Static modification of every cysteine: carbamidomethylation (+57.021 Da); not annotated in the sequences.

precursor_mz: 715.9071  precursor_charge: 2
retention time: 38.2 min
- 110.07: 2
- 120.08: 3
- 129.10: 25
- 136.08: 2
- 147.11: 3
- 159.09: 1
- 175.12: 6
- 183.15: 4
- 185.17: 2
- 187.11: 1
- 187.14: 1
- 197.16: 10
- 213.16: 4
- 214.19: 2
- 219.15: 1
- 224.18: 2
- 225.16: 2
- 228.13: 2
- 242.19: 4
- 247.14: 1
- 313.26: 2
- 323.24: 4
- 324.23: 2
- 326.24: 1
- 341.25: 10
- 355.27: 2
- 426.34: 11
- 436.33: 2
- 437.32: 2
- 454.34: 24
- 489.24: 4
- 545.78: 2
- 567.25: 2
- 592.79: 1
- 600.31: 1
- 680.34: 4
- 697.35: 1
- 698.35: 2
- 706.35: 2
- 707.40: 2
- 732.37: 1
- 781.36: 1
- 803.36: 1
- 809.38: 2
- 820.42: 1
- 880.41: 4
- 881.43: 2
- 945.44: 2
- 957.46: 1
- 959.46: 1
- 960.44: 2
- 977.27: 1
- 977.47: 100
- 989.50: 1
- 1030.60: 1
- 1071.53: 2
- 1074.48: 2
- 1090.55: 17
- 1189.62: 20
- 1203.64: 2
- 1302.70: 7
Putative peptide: KLVIPAELGYGDR
Conf.: confident
Modifications: none
Elemental formula: C65H107N17O19
Monoisotopic mass: 1429.7929 Da
Bonds covered: 9 of 12
Species: Scophthalmus maximus
Measured neutral mass: 1429.800 Da
Order not fixed by the main ion series: G9-D12
Peak assignments: 977.47 is y(9); 454.34 is b(4); 1189.62 is y(11); 1090.55 is y(10); 426.34 is a(4); 341.25 is b(3); 1302.70 is y(12); 175.12 is y(1); 242.19 is b(2); 680.34 is y(6); 323.24 is b(3)-H2O; 489.24 is y(9)++; 213.16 is internal LV; 880.41 is y(8); 214.19 is a(2); 313.26 is a(3); 324.23 is b(3)-NH3; 225.16 is b(2)-NH3; 185.17 is internal LV-CO; 436.33 is b(4)-H2O; 224.18 is b(2)-H2O; 567.25 is y(5); 437.32 is b(4)-NH3; 960.44 is y(9)-NH3; 809.38 is y(7); 136.08 is Imm-Y; 545.78 is y(10)++; 326.24 is internal LVI; 959.46 is y(9)-H2O

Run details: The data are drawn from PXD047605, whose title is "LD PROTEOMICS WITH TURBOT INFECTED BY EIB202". The biological material was derived from Scophthalmus maximus. Sample conditions: material: liver lipid droplets; time: 48 hours post-injection; treatment: PBS injection (control). The digest was prepared with trypsin. Fragmentation: HCD; instrument: Q Exactive HF.